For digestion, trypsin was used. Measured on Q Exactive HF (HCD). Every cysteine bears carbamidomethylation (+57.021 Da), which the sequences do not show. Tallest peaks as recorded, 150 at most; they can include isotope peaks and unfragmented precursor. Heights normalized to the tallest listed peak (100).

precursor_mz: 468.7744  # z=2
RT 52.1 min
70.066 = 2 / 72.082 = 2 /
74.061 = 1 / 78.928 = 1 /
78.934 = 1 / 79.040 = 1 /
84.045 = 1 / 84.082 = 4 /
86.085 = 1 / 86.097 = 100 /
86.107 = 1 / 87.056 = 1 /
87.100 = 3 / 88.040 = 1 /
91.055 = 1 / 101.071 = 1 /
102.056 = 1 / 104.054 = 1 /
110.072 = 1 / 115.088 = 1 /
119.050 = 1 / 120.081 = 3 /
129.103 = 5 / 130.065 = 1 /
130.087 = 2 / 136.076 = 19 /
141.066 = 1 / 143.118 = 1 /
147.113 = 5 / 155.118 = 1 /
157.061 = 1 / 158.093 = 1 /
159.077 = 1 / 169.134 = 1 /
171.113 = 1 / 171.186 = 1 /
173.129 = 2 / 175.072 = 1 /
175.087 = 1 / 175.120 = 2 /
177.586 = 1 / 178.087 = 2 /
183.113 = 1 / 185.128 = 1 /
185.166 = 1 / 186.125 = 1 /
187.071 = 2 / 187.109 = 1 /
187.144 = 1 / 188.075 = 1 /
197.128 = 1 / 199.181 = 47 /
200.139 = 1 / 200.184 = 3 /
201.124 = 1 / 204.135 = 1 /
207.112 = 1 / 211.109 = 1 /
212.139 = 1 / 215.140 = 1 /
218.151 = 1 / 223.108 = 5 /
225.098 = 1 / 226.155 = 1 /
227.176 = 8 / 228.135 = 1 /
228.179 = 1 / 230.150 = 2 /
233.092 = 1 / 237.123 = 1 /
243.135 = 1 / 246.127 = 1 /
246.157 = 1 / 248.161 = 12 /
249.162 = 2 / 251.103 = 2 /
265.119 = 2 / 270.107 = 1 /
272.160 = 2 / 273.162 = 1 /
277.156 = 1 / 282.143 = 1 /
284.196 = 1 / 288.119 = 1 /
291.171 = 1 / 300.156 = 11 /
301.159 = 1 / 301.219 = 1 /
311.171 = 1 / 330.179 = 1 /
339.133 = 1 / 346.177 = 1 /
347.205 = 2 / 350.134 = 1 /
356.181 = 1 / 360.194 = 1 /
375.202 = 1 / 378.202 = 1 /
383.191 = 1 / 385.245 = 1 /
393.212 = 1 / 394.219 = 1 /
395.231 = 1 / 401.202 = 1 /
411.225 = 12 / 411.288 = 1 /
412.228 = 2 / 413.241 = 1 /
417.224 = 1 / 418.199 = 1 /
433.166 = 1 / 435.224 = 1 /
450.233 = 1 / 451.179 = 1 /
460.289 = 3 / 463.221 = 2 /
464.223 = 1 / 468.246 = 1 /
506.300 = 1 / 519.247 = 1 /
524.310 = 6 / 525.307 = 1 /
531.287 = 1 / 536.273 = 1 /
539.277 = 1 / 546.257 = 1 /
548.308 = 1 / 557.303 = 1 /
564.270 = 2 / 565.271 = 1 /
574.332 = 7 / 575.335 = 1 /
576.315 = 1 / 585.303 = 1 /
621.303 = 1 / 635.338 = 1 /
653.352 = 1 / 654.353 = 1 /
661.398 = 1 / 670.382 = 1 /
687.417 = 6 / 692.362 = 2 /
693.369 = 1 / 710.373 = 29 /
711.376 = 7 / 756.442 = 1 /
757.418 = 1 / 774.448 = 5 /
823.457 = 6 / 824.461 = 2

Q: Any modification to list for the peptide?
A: Negative.

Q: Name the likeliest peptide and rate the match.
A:
1. LLGEIYTK, 99%

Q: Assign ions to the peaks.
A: imm T at 74.061, imm E-H2O at 84.045, imm K-NH3 at 84.082, imm L/I at 86.097, imm L/I M+1 at 87.100, imm E at 102.056, y(1)-H2O at 129.103, y(1)-NH3 at 130.087, imm Y at 136.076, internal LG-CO at 143.118, y(1) at 147.113, internal GE-CO at 159.077, internal LG at 171.113, internal GE at 187.071, internal GE M+1 at 188.075, a(2) at 199.181, a(2) M+1 at 200.184, internal EI-CO at 215.140, b(2) at 227.176, b(2) M+1 at 228.179, y(2)-H2O at 230.150, internal YT-CO at 237.123, internal EI at 243.135, y(2) at 248.161, internal IY-CO at 249.162, internal YT at 265.119, internal IY at 277.156, internal LGE-H2O at 282.143, b(3) at 284.196, internal LGE at 300.156, internal LGE M+1 at 301.159, internal IYT-H2O at 360.194, internal IYT at 378.202, a(4) at 385.245, y(3)-H2O at 393.212, y(3)-H2O M+1 at 394.219, b(4)-H2O at 395.231, y(3) at 411.225, y(3) M+1 at 412.228, b(4) at 413.241, internal GEIY at 463.221, internal GEIY M+1 at 464.223, y(4)-H2O at 506.300, y(4) at 524.310, y(5)-H2O at 635.338, y(5) at 653.352, y(5) M+1 at 654.353, y(6)-H2O at 692.362, y(6)-H2O M+1 at 693.369, y(6) at 710.373, y(6) M+1 at 711.376, y(7) at 823.457, y(7) M+1 at 824.461

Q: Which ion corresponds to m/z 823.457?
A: The signal at m/z 823.457 is annotated y(7): the last 7 residues (LGEIYTK), charge 1+.

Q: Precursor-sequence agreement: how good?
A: Expected m/z 468.7737; deviation +1.6 ppm.

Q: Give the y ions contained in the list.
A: y1, y2, y3, y4, y5, y6 and y7.